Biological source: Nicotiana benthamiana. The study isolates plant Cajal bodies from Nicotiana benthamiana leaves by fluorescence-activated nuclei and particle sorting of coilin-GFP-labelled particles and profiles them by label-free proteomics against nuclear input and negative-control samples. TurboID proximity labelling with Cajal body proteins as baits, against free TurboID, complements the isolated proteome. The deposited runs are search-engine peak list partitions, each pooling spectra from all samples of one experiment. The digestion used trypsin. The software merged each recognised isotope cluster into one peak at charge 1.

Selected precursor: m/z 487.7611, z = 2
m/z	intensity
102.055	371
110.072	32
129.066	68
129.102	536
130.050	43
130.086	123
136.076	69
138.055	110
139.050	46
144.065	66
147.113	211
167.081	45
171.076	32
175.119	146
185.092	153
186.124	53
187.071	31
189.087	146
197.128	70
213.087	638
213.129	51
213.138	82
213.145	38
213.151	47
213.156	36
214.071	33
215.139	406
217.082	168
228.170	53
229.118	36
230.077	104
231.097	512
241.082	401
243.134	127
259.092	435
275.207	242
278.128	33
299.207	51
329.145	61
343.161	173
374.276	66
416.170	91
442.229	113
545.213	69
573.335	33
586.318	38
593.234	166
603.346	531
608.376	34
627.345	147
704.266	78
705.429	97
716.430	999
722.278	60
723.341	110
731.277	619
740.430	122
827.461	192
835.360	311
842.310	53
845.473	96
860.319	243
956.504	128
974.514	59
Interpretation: [+42.0106]-SEIDNVKK
How sure: 0.90
Modified residues: acetylation on the N-terminus | Elemental formula: C41H71N11O16 | Monoisotopic mass: 973.5080 Da | Share of listed intensity explained: 56% | Bond coverage: 6 of 7 | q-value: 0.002 | Protein match: Keratin, type II cytoskeletal 1 (KRT1, P04264) | Protein positions: 410-417
Assignments: y1 +K at 147.11; y2 +K at 275.21; y3 +V at 374.28; y5 +DN at 603.35; y6 +I at 716.43; y7 +E at 845.47; b1 +[+42.0106]-S at 130.05; b2 +E at 259.09; y1-H2O at 129.10; y1-NH3 at 130.09; y5-NH3 at 586.32; y7-H2O at 827.46; b2-H2O at 241.08; a1 at 102.06; a2 at 231.10; parent at 974.51; int(EI-CO) at 215.14; int(VK) at 228.17; int(ID) at 229.12; int(DN) at 230.08; int(EI) at 243.13; int(DNV) at 329.15; int(IDN) at 343.16; int(IDNV) at 442.23